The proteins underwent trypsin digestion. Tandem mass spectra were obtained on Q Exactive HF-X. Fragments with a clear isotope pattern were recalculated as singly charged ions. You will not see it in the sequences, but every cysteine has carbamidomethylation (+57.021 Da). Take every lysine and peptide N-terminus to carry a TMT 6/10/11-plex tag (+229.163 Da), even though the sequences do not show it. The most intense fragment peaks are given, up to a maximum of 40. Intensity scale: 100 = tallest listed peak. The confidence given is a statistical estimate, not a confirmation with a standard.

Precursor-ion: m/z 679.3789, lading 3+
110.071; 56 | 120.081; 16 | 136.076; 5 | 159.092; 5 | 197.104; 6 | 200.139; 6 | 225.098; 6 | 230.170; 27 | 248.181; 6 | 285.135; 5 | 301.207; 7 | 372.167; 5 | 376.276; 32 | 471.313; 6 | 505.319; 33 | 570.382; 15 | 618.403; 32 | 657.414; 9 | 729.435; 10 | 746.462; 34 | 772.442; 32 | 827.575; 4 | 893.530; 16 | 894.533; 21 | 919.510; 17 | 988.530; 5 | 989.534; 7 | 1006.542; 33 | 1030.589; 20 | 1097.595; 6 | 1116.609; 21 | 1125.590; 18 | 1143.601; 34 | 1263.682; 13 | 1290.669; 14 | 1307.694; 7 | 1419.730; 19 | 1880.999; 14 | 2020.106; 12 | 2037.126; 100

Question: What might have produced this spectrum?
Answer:
#1 ALGVSN[Deamidated]FSHFQIEK (confident)

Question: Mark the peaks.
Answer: 376.276 is y1, 505.319 is y2, 618.403 is y3, 746.462 is y4, 893.530 is y5, 1030.589 is y6, 301.207 is b1, 471.313 is b3, 570.382 is b4, 657.414 is b5, 772.442 is b6, 919.510 is b7, 1006.542 is b8, 1143.601 is b9, 1290.669 is b10, 729.435 is y4-NH3, 988.530 is b8-H2O, 1125.590 is b9-H2O, 197.104 is SH-CO internal, 225.098 is SH internal, 285.135 is HF internal, 372.167 is FSH internal, 110.071 is Imm-H, 120.081 is Imm-F, 230.170 is cleaved tag

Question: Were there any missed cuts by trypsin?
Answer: Zero missed sites.

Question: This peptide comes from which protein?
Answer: Aldo-keto reductase family 1 member B10 (AKR1B10, O60218), residues 156 to 169.